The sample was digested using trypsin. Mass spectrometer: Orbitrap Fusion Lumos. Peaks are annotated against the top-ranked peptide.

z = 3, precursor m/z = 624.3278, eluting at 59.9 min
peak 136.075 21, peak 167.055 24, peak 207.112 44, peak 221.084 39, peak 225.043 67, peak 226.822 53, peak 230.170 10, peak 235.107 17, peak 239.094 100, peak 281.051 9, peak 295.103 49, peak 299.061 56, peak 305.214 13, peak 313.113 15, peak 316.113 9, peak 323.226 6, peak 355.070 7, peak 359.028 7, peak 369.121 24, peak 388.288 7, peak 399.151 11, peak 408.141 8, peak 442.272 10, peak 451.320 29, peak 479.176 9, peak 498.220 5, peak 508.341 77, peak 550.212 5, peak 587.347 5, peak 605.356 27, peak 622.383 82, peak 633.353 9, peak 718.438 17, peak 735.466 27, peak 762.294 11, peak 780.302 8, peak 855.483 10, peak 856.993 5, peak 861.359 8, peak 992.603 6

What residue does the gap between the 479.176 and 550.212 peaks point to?
The interval measures 71.036 and matches alanine (A), residue mass 71.037.

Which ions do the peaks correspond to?
mz,ion
451.320,y1 +K(+304.21)
508.341,y2 +G
622.383,y3 +N
735.466,y4 +I
992.603,y7 +TGV
235.107,b2 +AY
479.176,b4 +ED
550.212,b5 +A
780.302,b7 +ET
605.356,y3-NH3
718.438,y4-NH3
762.294,b7-H2O
861.359,b8-H2O
207.112,a2
316.113,EDA internal
408.141,YED internal
136.075,immonium Y
305.214,tag ion

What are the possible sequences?
AYEDAETVTGVINGK(+304.21)
Confidence: 0.99
Not ruled out: -

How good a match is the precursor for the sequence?
Taking 624.3288 as the calculated m/z, the error equals -1.5 ppm.

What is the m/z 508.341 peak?
m/z 508.341 is due to y2, that is, the last 2 residues (GK), charge 1+.

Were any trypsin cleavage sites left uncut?
None.